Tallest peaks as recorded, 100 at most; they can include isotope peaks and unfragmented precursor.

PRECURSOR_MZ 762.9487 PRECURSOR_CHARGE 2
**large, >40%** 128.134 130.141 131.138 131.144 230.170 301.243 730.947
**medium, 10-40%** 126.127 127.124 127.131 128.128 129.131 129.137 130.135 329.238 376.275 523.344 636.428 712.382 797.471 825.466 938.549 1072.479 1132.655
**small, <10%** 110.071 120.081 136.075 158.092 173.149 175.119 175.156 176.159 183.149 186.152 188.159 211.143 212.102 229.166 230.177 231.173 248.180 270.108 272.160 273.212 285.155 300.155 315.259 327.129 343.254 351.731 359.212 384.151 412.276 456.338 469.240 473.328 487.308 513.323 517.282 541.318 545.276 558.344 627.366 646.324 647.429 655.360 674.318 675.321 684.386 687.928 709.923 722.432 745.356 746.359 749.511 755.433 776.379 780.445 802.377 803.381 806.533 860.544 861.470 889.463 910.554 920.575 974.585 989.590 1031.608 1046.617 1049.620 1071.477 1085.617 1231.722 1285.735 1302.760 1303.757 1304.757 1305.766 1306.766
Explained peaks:
376.275: y(1)+ +K(tmt)
523.344: y(2)+ +F
636.428: y(3)+ +L
749.511: y(4)+ +L
806.533: y(5)+ +G
920.575: y(6)+ +N
1049.620: y(7)+ +E
329.238: b(1)+ +(tmt)-V
776.379: b(5)+
889.463: b(6)+ +L
1031.608: y(7)-H2O+
1132.655: y(8)-CH4SO+
412.276: b(2)-CH4SO+
541.318: b(3)-CH4SO+
655.360: b(4)-CH4SO+
712.382: b(5)-CH4SO+
825.466: b(6)-CH4SO+
938.549: b(7)-CH4SO+
1085.617: b(8)-CH4SO+
301.243: a(1)+
861.470: a(6)+
730.947: precursor-CH4SO++
285.155: int(NGL)
120.081: immonium F
230.170: intact tag
126.127: reporter ion
127.124: reporter ion
127.131: reporter ion
128.128: reporter ion
128.134: reporter ion
129.131: reporter ion
129.137: reporter ion
130.135: reporter ion
130.141: reporter ion
131.138: reporter ion
131.144: reporter ion
231.173: intact tag isotope
Matches:
  (tmt)-VM(ox)ENGLLFK(tmt), probability 0.99
Molecular formula: C64[13C]8H119N13[15N]2O18S
Theoretical neutral mass: 1523.8787 Da
Error: +2.7 ppm
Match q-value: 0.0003
Measured neutral mass: 1523.883 Da
Order not shown by the fragments: none

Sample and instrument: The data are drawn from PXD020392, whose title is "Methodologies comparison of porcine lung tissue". Taxonomy: Sus scrofa domesticus. The sample: material: lung tissue; tmt mix: control and hydrogen sulfide inhalation lung samples; fraction: fraction 4. Digestion: trypsin. MS2 spectra: HCD, acquired on Orbitrap Fusion Lumos.